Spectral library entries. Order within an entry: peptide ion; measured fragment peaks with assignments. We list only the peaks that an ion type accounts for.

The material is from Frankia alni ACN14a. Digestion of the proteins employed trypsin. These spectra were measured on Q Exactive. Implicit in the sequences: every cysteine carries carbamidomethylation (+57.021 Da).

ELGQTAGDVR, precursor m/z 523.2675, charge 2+
<pre>
74.061|22 = immonium T
84.045|60 = immonium E-H2O
86.097|142 = immonium L/I
101.071|61 = immonium Q
102.056|66 = a1
112.087|22 = immonium R-NH3
129.066|49 = int AG
158.092|31 = y1-NH3
171.113|23 = int LG
173.092|18 = int TA
175.119|163 = y1
186.087|216 = int GQ
215.139|637 = a2
225.123|212 = b2-H2O
243.134|103 = b2
257.161|11 = y2-NH3
259.141|21 = y5^2
269.125|37 = int GQT-H2O
274.187|999 = y2
282.145|27 = b3-H2O
287.135|30 = int GQT
299.172|165 = int LGQ
345.140|11 = int TAGD
364.689|60 = y7-H2O^2
389.215|28 = y3
393.197|32 = y8-H2O^2
393.693|23 = y8-NH3^2
410.204|32 = b4-H2O
446.236|221 = y4
511.250|30 = b5-H2O
517.273|297 = y5
618.320|452 = y6
728.373|20 = y7-H2O
729.354|41 = y7-NH3
746.379|55 = y7
785.391|30 = y8-H2O
786.378|72 = y8-NH3
803.401|429 = y8
</pre>
Certainty: near certain, 99%